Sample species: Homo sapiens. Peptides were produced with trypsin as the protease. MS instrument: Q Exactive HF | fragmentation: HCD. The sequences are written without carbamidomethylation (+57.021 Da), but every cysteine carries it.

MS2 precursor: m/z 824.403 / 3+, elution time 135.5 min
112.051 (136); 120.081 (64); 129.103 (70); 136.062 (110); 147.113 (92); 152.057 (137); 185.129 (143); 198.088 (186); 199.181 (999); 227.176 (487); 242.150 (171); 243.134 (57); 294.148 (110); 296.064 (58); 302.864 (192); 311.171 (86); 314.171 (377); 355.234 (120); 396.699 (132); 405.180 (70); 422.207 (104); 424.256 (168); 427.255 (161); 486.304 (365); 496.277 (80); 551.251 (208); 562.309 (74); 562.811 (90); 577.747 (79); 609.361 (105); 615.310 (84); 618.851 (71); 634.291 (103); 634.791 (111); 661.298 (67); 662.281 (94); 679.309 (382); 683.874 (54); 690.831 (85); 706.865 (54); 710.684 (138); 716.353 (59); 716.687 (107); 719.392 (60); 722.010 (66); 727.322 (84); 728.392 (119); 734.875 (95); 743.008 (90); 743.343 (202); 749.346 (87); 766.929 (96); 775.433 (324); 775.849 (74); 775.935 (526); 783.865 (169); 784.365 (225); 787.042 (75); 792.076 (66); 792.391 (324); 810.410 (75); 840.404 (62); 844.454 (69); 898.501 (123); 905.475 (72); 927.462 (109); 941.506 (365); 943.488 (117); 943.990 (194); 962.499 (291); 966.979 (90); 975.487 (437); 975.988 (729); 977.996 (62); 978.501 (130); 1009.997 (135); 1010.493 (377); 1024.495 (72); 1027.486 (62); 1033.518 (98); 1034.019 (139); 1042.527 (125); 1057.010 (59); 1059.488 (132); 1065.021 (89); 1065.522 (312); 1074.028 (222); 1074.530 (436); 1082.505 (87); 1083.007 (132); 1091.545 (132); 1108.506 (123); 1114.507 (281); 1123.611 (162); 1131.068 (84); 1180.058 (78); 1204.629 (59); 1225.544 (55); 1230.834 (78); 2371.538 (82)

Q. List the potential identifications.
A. ILQS[Phospho]PSFREELEGLIQEQM[Oxidation]K (very high)

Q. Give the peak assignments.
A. {"120.081": "imm. F", "129.103": "y1-18", "147.113": "y1", "199.181": "a2", "227.176": "b2", "294.148": "y2", "355.234": "b3", "396.699": "y6(2+)", "405.180": "y3-17", "422.207": "y3", "424.256": "b4-98", "551.251": "y4", "615.310": "y5-64", "634.291": "b10(2+)", "634.791": "b10(2+) iso1", "661.298": "y5-18", "662.281": "y5-17", "679.309": "y5", "690.831": "b11(2+)", "728.392": "y6-64", "734.875": "b13-98(2+)", "783.865": "b13(2+)", "784.365": "b13(2+) iso1", "792.391": "y6", "840.404": "b14(2+)", "898.501": "y8-64", "905.475": "y7", "943.488": "y16-64(2+)", "943.990": "y16-64(2+) iso1", "962.499": "y8", "966.979": "y16-17(2+)", "975.487": "y16(2+)", "975.988": "y16(2+) iso1", "1009.997": "y17-98(2+)", "1074.028": "y18-98(2+)", "1074.530": "y18-98(2+) iso1", "1091.545": "y9", "1114.507": "y18-17(2+)", "1204.629": "y10"}

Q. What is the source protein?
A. Beta-adducin (ADD2, P35612), residues 57 to 76.

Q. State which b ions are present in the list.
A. b2, b3, b10, b11, b13 and b14.